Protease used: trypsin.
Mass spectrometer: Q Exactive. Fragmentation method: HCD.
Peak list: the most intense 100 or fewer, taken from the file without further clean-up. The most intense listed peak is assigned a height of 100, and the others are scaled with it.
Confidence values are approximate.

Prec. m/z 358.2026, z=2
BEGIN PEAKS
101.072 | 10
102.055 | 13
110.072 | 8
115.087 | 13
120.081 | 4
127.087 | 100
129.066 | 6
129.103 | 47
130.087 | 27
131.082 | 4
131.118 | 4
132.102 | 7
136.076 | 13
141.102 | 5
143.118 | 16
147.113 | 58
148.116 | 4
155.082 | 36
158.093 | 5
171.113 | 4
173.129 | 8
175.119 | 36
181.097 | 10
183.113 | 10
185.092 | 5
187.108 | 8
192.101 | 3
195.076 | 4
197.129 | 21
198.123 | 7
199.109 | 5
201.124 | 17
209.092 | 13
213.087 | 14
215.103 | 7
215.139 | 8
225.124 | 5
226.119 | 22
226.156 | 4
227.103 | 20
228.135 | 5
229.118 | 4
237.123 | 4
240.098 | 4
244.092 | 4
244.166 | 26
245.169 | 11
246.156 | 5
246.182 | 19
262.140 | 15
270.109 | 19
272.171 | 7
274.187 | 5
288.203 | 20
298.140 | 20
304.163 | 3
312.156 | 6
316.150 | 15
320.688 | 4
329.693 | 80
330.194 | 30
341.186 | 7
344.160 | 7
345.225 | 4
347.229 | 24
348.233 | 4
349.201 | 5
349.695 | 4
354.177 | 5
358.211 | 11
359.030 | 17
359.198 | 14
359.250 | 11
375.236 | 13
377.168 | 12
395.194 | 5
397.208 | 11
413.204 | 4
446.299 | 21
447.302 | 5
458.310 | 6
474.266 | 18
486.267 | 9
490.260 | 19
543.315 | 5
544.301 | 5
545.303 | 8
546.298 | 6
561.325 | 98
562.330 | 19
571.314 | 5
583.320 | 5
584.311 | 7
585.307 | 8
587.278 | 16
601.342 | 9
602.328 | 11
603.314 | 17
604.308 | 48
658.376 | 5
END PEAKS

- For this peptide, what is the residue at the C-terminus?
  Lysine (K)

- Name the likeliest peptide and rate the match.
  1) GPDVSLK (prob. 95%)

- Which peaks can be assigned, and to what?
  m/z 127.09: a(2)
m/z 129.10: y(1)-H2O
m/z 130.09: y(1)-NH3
m/z 147.11: y(1)
m/z 148.12: y(1) 13C
m/z 155.08: b(2)
m/z 215.14: y(4)-NH3++
m/z 270.11: b(3)
m/z 312.16: internal-PDV
m/z 320.69: y(6)-H2O++
m/z 329.69: y(6)++
m/z 330.19: y(6)++ 13C
m/z 347.23: y(3)
m/z 348.23: y(3) 13C
m/z 349.20: p-H2O++
m/z 446.30: y(4)
m/z 447.30: y(4) 13C
m/z 543.32: y(5)-H2O
m/z 544.30: y(5)-NH3
m/z 561.33: y(5)
m/z 562.33: y(5) 13C
m/z 658.38: y(6)